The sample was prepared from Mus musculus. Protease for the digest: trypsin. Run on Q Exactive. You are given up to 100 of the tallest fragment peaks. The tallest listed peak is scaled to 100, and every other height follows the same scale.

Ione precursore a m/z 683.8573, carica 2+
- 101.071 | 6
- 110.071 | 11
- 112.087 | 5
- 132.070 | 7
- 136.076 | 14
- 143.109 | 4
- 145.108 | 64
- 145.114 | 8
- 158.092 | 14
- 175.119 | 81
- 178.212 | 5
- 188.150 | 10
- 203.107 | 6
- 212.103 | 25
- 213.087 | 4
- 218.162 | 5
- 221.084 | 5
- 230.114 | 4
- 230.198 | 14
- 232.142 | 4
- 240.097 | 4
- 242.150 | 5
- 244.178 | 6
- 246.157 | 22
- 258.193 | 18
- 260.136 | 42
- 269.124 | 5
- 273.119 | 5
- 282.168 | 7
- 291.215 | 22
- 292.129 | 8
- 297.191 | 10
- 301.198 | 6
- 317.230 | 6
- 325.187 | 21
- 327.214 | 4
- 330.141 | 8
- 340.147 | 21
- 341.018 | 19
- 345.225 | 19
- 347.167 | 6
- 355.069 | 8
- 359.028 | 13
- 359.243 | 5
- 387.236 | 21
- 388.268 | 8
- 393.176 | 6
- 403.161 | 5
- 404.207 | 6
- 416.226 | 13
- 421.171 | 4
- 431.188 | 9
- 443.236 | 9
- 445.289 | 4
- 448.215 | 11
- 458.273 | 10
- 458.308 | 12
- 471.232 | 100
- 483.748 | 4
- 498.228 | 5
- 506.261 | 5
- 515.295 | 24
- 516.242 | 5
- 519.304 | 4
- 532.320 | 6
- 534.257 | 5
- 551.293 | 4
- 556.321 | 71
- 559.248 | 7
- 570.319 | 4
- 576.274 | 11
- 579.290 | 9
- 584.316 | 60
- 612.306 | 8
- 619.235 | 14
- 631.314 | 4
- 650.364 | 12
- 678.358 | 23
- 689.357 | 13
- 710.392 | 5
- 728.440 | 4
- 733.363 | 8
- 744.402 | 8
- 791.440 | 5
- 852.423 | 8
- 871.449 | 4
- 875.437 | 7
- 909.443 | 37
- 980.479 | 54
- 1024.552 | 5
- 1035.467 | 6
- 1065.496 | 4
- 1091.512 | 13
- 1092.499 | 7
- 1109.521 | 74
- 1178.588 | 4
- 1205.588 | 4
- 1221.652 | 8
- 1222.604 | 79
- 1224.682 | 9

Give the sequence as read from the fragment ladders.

The precursor has m/z 683.8573 and charge 2+, which gives a neutral mass of 1365.700 Da.

Start at 19.018 (water plus a proton) and follow the y series from the C-terminus:
y1 175.119: +156.101 = R
y3 347.167: +172.048 = possibly D + G (order not shown)
y4 448.215: +101.048 = T
y5 576.274: +128.059 = Q
y6 689.357: +113.083 = L/I
y7 852.423: +163.066 = Y
y8 909.443: +57.020 = G
y9 980.479: +71.036 = A
y10 1109.521: +129.042 = E
What is left from the last y ion to MH+: 257.19 = L/I with the terminal +144.10

b ladder (N-terminus first), start = proton (1.007):
b1 258.193: +257.186 = L/I with the terminal +144.10
b2 387.236: +129.043 = E
b3 458.273: +71.037 = A
b4 515.295: +57.022 = G
b5 678.358: +163.063 = Y
b6 791.440: +113.082 = L/I

Sequence with mass gaps: (itraq4)-LEAGYLQT[172.048 Da]R. Read L as L or I.

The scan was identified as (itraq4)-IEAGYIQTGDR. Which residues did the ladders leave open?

GD accounts for the 172.048 gap (calc. 172.048).
Calculated mass 1365.701 Da; observed 1365.700 Da.

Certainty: 99%
Fragment assignments: 101.07 is immonium Q | 112.09 is immonium R-NH3 | 136.08 is immonium Y | 145.11 is whole tag | 158.09 is y1-NH3 | 175.12 is y1 | 230.20 is a1 | 258.19 is b1 | 273.12 is y2-NH3 | 292.13 is int(AGY) | 330.14 is y3-NH3 | 347.17 is y3 | 359.24 is a2 | 387.24 is b2 | 421.17 is int(EAGY) | 431.19 is y4-NH3 | 448.22 is y4 | 458.27 is b3 | 506.26 is int(YIQT) | 515.30 is b4 | 559.25 is y5-NH3 | 576.27 is y5 | 650.36 is a5 | 678.36 is b5 | 689.36 is y6 | 791.44 is b6 | 852.42 is y7 | 909.44 is y8 | 980.48 is y9 | 1091.51 is y10-H2O | 1092.50 is y10-NH3 | 1109.52 is y10